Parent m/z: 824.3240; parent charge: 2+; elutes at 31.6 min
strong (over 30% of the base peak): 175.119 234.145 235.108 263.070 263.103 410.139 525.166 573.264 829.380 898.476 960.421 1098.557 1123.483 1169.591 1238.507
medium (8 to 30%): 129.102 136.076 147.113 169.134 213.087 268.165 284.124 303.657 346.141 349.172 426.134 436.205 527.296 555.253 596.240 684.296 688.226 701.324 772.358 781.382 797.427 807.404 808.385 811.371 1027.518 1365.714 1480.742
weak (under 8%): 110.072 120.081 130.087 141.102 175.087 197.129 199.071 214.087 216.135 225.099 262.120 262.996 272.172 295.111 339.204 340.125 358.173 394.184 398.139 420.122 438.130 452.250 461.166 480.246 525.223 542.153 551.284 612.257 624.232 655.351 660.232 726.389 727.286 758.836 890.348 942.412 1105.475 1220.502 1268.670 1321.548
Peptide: DFM(ox)DYMGAQHSDSK (confidence 99%)
Modified residues: oxidation on M3; Elemental formula: C68H98N18O26S2; Calculated monoisotopic mass: 1646.6341 Da; Mass error: -0.4 ppm; Cleavages seen: 12 of 13
Peak labels:
110.072 → imm H
120.081 → imm F
129.102 → y1-H2O
130.087 → y1-NH3
136.076 → imm Y
147.113 → y1
216.135 → y2-H2O
225.099 → int(HS)
234.145 → y2
235.108 → a2
263.070 → int(M(ox)D)
263.103 → b2
295.111 → int(FM(ox))
340.125 → int(HSD)
346.141 → b3-CH4SO
349.172 → y3
394.184 → int(GAQH)
410.139 → b3
426.134 → int(M(ox)DY)
436.205 → y4
461.166 → b4-CH4SO
525.166 → b4
555.253 → y5-H2O
573.264 → y5
624.232 → b5-CH4SO
660.232 → a5
684.296 → y6-NH3
688.226 → b5
701.324 → y6
772.358 → y7
811.371 → y8-H2O
829.380 → y8
942.412 → y9-H2O
960.421 → y9
1105.475 → y10-H2O
1123.483 → y10
1220.502 → y11-H2O
1238.507 → y11
1321.548 → y12-CH4SO

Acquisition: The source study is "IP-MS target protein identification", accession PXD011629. Experimental condition: material: SDS-PAGE gel band of immunoprecipitate; treatment: immunoprecipitation with monoclonal antibody; extract: antibody pull-down, in-gel digest. Cleavage enzyme: trypsin. Frag. method: HCD.